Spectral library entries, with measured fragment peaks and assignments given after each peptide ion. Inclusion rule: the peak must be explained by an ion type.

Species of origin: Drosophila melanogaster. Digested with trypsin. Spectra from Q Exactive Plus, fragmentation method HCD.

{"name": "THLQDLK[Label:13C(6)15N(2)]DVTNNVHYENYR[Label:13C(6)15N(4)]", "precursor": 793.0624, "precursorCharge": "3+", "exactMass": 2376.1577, "ms2": [[185.127, 78, "y_1"], [211.119, 73, "a_2"], [239.114, 999, "b_2"], [352.198, 507, "b_3"], [357.177, 65, "int(LQD)"], [446.203, 318, "y_6^2+"], [462.233, 96, "y_3"], [480.256, 145, "b_4"], [552.759, 57, "y_8^2+"], [591.276, 152, "y_4"], [595.283, 128, "b_5"], [609.781, 71, "y_9^2+"], [660.304, 89, "y_10^2+"], [685.844, 58, "b_12-NH3^2+"], [694.357, 103, "b_12^2+"], [708.368, 127, "b_6"], [709.838, 130, "y_11^2+"], [713.691, 240, "y_17^3+"], [735.380, 50, "b_13-NH3^2+"], [743.891, 106, "b_13^2+"], [754.338, 450, "y_5"], [759.379, 234, "y_18^3+"], [767.352, 139, "y_12^2+"], [787.057, 232, "parent-H2O^3+"], [787.387, 623, "parent-NH3^3+"], [812.421, 181, "b_14^2+"], [835.405, 161, "y_13^2+"], [844.479, 59, "b_7"], [891.397, 680, "y_6"], [891.949, 264, "y_14^2+"], [949.461, 298, "y_15^2+"], [959.503, 83, "b_8"], [990.467, 131, "y_7"], [1004.483, 112, "y_16-H2O^2+"], [1004.980, 327, "y_16-NH3^2+"], [1013.491, 419, "y_16^2+"], [1058.576, 56, "b_9"], [1061.025, 59, "y_17-H2O^2+"], [1061.522, 152, "y_17-NH3^2+"], [1070.033, 950, "y_17^2+"], [1104.509, 77, "y_8"], [1218.552, 83, "y_9"], [1319.602, 132, "y_10"], [1418.670, 52, "y_11"], [1486.774, 90, "b_13"], [1533.694, 77, "y_12"]]}
Assignment confidence: high, 99%

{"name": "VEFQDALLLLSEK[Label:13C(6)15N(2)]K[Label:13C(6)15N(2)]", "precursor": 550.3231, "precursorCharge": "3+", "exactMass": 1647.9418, "ms2": [[120.081, 849, "immonium F"], [137.117, 296, "y_1-H2O"], [155.127, 184, "y_1"], [157.134, 81, "int(AL-CO)"], [185.128, 166, "int(AL)"], [199.181, 429, "int(LL-CO)"], [201.124, 999, "a_2"], [227.176, 214, "int(LL)"], [229.119, 623, "b_2"], [276.134, 237, "int(FQ)"], [291.236, 183, "y_2"], [391.162, 162, "int(FQD)"], [507.311, 289, "y_4"], [573.359, 143, "y_10^2+"], [620.396, 387, "y_5"], [628.384, 134, "y_11-H2O^2+"], [628.877, 173, "y_11-NH3^2+"], [637.390, 235, "y_11^2+"], [710.924, 693, "y_12^2+"], [733.479, 544, "y_6"], [766.439, 124, "y_13-H2O^2+"], [766.940, 144, "y_13-H2O^2+ isotope"], [775.445, 303, "y_13^2+"], [846.564, 459, "y_7"], [959.646, 202, "y_8"], [1030.686, 164, "y_9"], [1145.713, 417, "y_10"]]}
Assignment confidence: high, 99%

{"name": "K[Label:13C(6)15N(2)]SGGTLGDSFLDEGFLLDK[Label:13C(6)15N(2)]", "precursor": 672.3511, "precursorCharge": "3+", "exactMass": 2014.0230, "ms2": [[155.127, 97, "y_1"], [201.124, 80, "int(LD-CO)"], [229.119, 112, "int(LD)"], [245.077, 91, "int(DE)"], [270.154, 258, "y_2"], [302.099, 68, "int(DEG)"], [318.181, 64, "int(GFL)"], [383.238, 240, "y_3"], [397.200, 52, "b_9-H2O^2+"], [439.238, 51, "b_5"], [449.166, 46, "int(DEGF)"], [496.322, 169, "y_4"], [552.323, 104, "b_6"], [643.391, 105, "y_5"], [700.412, 471, "y_6"], [724.372, 168, "b_8"], [793.394, 231, "b_9-H2O"], [811.399, 330, "b_9"], [829.456, 321, "y_7"], [926.472, 42, "y_8-H2O"], [930.476, 50, "a_10"], [940.460, 205, "b_10-H2O"], [944.482, 999, "y_8"], [958.472, 675, "b_10"], [1057.567, 351, "y_9"], [1071.556, 102, "b_11"], [1186.584, 77, "b_12"], [1204.634, 41, "y_10"]]}
Assignment confidence: high, 99%